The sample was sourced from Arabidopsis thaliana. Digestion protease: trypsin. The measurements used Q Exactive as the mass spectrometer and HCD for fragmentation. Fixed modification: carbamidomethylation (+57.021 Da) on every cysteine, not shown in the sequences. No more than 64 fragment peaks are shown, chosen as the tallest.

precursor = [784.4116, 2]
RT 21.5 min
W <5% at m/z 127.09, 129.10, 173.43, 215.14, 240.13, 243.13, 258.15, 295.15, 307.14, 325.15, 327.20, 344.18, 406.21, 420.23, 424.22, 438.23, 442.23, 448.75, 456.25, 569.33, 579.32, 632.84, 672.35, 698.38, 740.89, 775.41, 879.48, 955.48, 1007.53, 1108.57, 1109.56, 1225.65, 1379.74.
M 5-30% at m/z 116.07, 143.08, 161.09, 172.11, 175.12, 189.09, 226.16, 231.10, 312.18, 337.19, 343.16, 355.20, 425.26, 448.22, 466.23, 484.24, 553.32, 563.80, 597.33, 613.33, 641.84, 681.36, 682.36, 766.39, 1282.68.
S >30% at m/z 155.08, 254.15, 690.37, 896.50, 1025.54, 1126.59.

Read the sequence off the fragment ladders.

For the precursor at m/z 784.4116 in charge state 2+, the neutral mass is 1566.809 Da.

y ladder, read from the C-terminal end, beginning with water plus a proton (19.018):
y1 175.12: +156.10 = R
y2 312.18: +137.06 = H
y3 425.26: +113.08 = L/I
y4 553.32: +128.06 = Q
y5 682.36: +129.04 = E
y7 896.50: +214.14 = a mass that would fit L/I + T
y8 1025.54: +129.04 = E
y9 1126.59: +101.05 = T
y10 1225.65: +99.06 = V
y11 1282.68: +57.03 = G
y12 1379.74: +97.06 = P
Spacing between the final y ion and MH+: 188.08 = a mass that would fit G + M, or S + T

Reading from the N-terminal end, the b series starts at a proton (1.007):
b2 189.09: +188.08 = a mass that would fit S + T
b4 343.16: +154.07 = a mass that would fit G + P
b5 442.23: +99.07 = V

Combined: [gap 188.08]PGVTE[gap 214.14]EQLHR. These steps give only the mass of each gap. L stands for leucine or isoleucine, which have the same mass.

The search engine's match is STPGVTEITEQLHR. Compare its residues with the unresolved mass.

- ST: calculated 188.080, observed 188.08
- IT: calculated 214.132, observed 214.14
Its calculated mass is 1566.800 Da, and the precursor gives 1566.809.

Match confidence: near certain, 99%
Assignments: y1 175.12; y2 312.18; y3 425.26; y4 553.32; y5 682.36; y7 896.50; y7++ 448.75; y8 1025.54; y9 1126.59; y9++ 563.80; y10 1225.65; y10++ 613.33; y11 1282.68; y11++ 641.84; y12 1379.74; y12++ 690.37; y13++ 740.89; b2 189.09; b4 343.16; b5 442.23; y2-NH3 295.15; y6-NH3 766.39; y8-H2O 1007.53; y9-H2O 1108.57; y9-NH3 1109.56; y11-H2O++ 632.84; y12-H2O++ 681.36; b4-H2O 325.15; b5-H2O 424.22; a2 161.09; a3 258.15; precursor-H2O++ 775.41; internal PG-CO 127.09; internal PG 155.08; internal IT 215.14; internal TE 231.10; internal EI 243.13; internal PGV 254.15; internal TEI 344.18; internal TPGV 355.20; internal PGVTE 484.24; internal PGVTEI 597.33